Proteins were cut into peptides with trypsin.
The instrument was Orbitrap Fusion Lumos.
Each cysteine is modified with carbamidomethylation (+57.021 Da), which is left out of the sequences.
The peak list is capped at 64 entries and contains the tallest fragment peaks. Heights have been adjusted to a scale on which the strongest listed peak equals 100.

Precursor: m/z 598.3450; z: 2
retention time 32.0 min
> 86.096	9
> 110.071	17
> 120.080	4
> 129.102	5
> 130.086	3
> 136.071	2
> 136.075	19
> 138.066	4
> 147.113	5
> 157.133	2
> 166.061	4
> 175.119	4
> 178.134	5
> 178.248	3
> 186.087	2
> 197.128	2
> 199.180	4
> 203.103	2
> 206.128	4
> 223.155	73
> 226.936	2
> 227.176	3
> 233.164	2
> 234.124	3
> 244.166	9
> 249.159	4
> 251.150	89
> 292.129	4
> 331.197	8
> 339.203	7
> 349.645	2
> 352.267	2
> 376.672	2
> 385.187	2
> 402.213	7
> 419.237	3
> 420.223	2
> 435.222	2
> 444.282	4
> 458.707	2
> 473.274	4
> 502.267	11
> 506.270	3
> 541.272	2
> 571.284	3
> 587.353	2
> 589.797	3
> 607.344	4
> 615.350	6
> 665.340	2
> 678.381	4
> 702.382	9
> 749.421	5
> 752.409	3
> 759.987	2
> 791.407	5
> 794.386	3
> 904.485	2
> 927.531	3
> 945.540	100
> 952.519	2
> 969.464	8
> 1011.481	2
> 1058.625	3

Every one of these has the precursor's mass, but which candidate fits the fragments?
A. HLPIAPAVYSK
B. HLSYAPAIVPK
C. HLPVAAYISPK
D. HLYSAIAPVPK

C: HLPVAAYISPK. Per candidate, the matched b and y ions number 5 for A, 7 for B, 13 for C and 7 for D.

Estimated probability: 99%
Assigned peaks: 147.113 (y1), 244.166 (y2), 331.197 (y3), 444.282 (y4), 607.344 (y5), 678.381 (y6), 749.421 (y7), 945.540 (y9), 473.274 (y9++), 1058.625 (y10), 251.150 (b2), 752.409 (b7), 952.519 (b9), 129.102 (y1-H2O), 130.086 (y1-NH3), 927.531 (y9-H2O), 223.155 (a2), 197.128 (int(PV)), 339.203 (int(PVAA)), 435.222 (int(AYIS)), 502.267 (int(PVAAY)), 615.350 (int(PVAAYI)), 86.096 (Imm-L/I), 110.071 (Imm-H), 136.075 (Imm-Y)